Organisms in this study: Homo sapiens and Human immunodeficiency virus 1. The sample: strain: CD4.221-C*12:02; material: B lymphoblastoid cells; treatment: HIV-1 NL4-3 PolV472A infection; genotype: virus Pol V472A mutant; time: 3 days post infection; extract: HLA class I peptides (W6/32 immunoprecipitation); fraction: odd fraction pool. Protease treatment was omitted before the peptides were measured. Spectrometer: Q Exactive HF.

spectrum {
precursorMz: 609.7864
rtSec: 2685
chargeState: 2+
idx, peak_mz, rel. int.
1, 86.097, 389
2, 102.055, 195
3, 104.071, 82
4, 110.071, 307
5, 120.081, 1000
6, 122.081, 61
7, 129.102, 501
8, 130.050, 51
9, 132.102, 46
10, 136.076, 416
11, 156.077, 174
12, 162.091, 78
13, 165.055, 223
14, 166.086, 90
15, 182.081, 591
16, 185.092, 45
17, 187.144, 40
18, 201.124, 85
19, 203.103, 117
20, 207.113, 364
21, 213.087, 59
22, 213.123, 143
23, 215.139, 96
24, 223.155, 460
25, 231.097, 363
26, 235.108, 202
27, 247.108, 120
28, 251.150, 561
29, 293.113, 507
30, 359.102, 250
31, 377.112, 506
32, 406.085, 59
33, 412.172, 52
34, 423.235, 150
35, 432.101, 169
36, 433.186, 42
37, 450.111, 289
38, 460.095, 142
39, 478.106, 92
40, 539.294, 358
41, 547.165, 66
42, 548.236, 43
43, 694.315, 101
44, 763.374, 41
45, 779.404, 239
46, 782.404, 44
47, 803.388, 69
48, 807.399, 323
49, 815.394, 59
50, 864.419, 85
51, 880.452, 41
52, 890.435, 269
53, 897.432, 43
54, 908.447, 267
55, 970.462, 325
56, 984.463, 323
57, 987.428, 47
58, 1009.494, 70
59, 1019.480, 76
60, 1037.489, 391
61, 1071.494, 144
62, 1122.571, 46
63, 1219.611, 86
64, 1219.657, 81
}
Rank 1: FSSDRTITEY
Assignment confidence: 99%
Modified residues: none; Monoisotopic mass: 1217.5564 Da; Error: +1.5 ppm; Explained intensity: 53%; Bond coverage: 8 of 9; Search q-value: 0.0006; Organism: Homo sapiens; Neutral mass: 1217.558 Da; Order taken from the database: R5-T6
Peak identities: 182.081 y1, 412.172 y3, 782.404 y6, 897.432 y7, 984.463 y8, 1071.494 y9, 235.108 b2, 694.315 b6, 807.399 b7, 908.447 b8, 1037.489 b9, 293.113 y2-H2O, 890.435 b8-H2O, 1019.480 b9-H2O, 207.113 a2, 779.404 a7, 880.452 a8, 1009.494 a9, 187.144 internal-TI-CO, 203.103 internal-TE-CO, 213.087 internal-TE-H2O, 215.139 internal-TI, 231.097 internal-TE, 86.097 immonium L/I, 102.055 immonium E, 120.081 immonium F, 136.076 immonium Y